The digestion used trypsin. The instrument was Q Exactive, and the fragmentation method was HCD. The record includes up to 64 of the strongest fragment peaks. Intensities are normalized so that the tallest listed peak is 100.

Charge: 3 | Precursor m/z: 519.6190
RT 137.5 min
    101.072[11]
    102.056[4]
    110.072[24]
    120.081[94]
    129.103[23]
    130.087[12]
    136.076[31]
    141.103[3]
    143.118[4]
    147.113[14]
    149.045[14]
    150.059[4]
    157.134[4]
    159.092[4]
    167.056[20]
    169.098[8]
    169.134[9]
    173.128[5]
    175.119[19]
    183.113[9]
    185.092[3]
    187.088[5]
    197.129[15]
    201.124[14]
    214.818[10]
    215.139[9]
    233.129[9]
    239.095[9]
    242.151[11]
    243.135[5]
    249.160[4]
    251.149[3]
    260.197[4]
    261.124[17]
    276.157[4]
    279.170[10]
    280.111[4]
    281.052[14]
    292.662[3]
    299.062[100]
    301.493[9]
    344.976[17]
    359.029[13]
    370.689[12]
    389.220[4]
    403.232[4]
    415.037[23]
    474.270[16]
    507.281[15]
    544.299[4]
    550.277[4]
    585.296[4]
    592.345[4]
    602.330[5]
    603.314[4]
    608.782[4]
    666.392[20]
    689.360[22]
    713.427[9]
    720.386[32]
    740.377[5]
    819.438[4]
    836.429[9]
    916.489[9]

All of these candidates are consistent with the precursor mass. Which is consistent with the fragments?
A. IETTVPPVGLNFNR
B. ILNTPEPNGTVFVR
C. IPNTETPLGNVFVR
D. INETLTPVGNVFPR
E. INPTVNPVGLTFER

Chosen: A (IETTVPPVGLNFNR). The number of matched b and y ions is 8 for A, 1 for B, 1 for C, 2 for D and 1 for E.

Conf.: secure, 99%
Matched peaks: {"102.056": "imm(E)", "120.081": "imm(F)", "175.119": "y_1+", "215.139": "a_2+", "243.135": "b_2+", "507.281": "y_9++", "544.299": "b_5+", "550.277": "y_4+", "720.386": "y_6+", "819.438": "y_7+", "916.489": "y_8+"}